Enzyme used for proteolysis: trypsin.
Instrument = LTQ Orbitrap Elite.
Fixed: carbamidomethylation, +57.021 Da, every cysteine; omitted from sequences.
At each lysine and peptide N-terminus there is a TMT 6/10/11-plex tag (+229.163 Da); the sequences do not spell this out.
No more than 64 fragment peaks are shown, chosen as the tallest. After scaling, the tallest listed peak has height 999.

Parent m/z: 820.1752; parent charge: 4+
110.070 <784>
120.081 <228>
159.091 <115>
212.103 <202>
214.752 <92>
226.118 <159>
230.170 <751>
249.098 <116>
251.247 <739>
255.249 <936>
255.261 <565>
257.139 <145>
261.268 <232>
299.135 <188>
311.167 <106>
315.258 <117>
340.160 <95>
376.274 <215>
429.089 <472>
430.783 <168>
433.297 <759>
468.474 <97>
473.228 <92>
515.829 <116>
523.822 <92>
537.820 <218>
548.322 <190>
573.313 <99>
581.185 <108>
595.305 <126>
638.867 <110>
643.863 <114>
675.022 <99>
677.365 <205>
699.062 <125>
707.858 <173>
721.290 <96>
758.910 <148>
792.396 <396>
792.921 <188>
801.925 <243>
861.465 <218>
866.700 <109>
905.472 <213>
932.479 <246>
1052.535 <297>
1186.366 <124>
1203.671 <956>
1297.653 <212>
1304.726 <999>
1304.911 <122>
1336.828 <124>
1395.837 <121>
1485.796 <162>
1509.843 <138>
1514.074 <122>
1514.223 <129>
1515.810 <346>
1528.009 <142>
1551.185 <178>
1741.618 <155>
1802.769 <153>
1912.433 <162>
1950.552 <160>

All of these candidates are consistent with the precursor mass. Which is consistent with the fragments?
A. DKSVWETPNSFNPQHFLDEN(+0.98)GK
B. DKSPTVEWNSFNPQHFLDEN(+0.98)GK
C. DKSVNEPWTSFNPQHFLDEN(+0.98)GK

(A)

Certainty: very high
Assigned peaks: 110.07 Imm-H; 120.08 Imm-F; 159.09 Imm-W; 212.10 int(PN); 226.12 int(PQ); 230.17 cleaved tag; 299.14 int(PNS); 340.16 int(NPQ); 376.27 y1; 433.30 y2; 537.82 b5 2+; 548.32 y3; 595.31 y8 2+; 643.86 b7-H2O 2+; 677.37 y4; 707.86 y10 2+; 792.40 y5; 792.92 b10-H2O 2+; 801.93 b10 2+; 905.47 y6; 932.48 b12 2+; 1052.54 y7; 1203.67 b6; 1304.73 b7; 1515.81 b9